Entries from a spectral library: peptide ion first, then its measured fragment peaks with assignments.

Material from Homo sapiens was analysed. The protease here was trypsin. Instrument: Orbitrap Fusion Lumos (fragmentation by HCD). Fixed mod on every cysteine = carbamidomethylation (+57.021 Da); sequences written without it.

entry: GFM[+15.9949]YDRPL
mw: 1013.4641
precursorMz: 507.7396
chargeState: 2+
ms2:
  101.071: 2
  102.055: 2
  110.071: 4
  120.048: 2
  120.081: 33  # imm(F)
  129.102: 28
  130.086: 4
  131.118: 3
  136.076: 31  # imm(Y)
  147.044: 2
  147.113: 8
  155.082: 2
  157.134: 4
  159.092: 2
  165.055: 2
  171.076: 3
  173.128: 5
  175.119: 6
  177.102: 76  # a2
  181.097: 10
  182.081: 5
  183.149: 4
  185.128: 2
  185.165: 3
  187.108: 3
  197.129: 3
  199.180: 3
  201.123: 23
  205.097: 25  # b2
  211.144: 3  # y2-18
  214.086: 6
  215.139: 3
  216.134: 3
  219.113: 3
  226.119: 2
  227.175: 3
  229.118: 4
  229.155: 15  # y2
  234.145: 7
  242.150: 5
  275.103: 3
  279.097: 2  # int YD
  283.111: 8
  288.134: 4  # b3-64
  292.129: 10
  333.189: 4
  334.122: 2  # b3-18
  337.187: 4
  352.133: 11  # b3
  365.183: 2
  368.229: 2  # y3-17
  373.695: 50  # y6-64^2
  381.213: 3
  385.256: 18  # y3
  385.690: 5
  394.203: 14
  397.182: 3  # y6-17^2
  405.694: 13  # y6^2
  435.199: 8  # int YDR
  446.272: 7
  447.230: 5  # y7-64^2
  450.745: 22
  455.737: 3
  458.221: 6
  466.735: 4
  472.240: 4
  473.178: 3
  475.740: 23  # prec-64^2
  479.229: 4  # y7^2
  499.254: 3
  499.746: 4
  500.283: 35  # y4
  518.236: 2
  544.277: 6
  545.287: 2
  550.262: 2
  559.356: 7
  561.302: 3
  573.335: 3
  582.234: 5  # int M[+15.9949]YDR
  635.302: 3
  641.293: 3
  659.303: 21
  660.367: 3
  663.346: 100  # y5
  673.331: 9
  719.358: 5
  722.328: 3  # b6-64
  722.419: 27
  746.382: 43  # y6-64
  769.390: 2
  773.396: 4
  782.370: 3
  786.325: 3  # b6
  787.398: 25
  789.409: 3
  803.444: 3
  810.381: 52  # y6
  833.450: 5
  916.492: 3
Match confidence: 0.99